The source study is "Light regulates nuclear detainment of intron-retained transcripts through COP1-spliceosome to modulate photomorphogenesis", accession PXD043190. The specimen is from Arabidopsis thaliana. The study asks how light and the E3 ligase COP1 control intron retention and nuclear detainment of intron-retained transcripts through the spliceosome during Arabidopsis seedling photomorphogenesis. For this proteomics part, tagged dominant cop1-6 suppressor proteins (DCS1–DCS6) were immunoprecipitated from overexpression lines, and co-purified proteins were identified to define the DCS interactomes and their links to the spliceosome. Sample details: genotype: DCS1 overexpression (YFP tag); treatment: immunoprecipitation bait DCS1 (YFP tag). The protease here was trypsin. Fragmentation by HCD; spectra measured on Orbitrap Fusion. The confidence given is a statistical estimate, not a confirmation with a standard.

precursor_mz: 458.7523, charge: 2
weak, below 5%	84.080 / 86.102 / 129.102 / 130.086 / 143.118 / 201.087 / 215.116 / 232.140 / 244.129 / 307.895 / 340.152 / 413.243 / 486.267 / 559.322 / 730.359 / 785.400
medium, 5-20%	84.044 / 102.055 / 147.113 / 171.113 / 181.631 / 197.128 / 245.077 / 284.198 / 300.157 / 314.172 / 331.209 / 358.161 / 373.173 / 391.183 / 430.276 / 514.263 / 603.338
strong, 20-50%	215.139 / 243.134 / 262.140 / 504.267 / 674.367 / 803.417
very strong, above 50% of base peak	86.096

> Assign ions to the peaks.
{"84.04": "imm. E-H2O", "84.08": "imm. K-NH3", "86.10": "imm. L/I", "102.06": "imm. E", "129.10": "y(1)-H2O+", "130.09": "y(1)-NH3+", "143.12": "internal AV-CO", "147.11": "y(1)+", "171.11": "internal AV", "201.09": "internal EA", "215.14": "a(2)+", "243.13": "b(2)+", "244.13": "y(2)-H2O+", "245.08": "internal ED", "262.14": "y(2)+", "284.20": "internal AVL", "300.16": "internal EAV", "314.17": "b(3)+", "340.15": "internal LED-H2O", "358.16": "internal LED", "373.17": "y(3)-H2O+", "391.18": "y(3)+", "413.24": "b(4)+", "504.27": "y(4)+", "603.34": "y(5)+", "674.37": "y(6)+", "785.40": "y(7)-H2O+", "803.42": "y(7)+"}

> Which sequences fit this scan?
IEAVLEDK
Confidence in the match: firm, 99%

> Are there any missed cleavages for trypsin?
No missed cleavages.

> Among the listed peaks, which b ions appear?
b2, b3 and b4.

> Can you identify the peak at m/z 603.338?
The ion y(5)+ accounts for m/z 603.338: the last 5 residues (VLEDK), charge 1+.

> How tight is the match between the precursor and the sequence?
By calculation the m/z is 458.7529, which means an error of -1.4 ppm.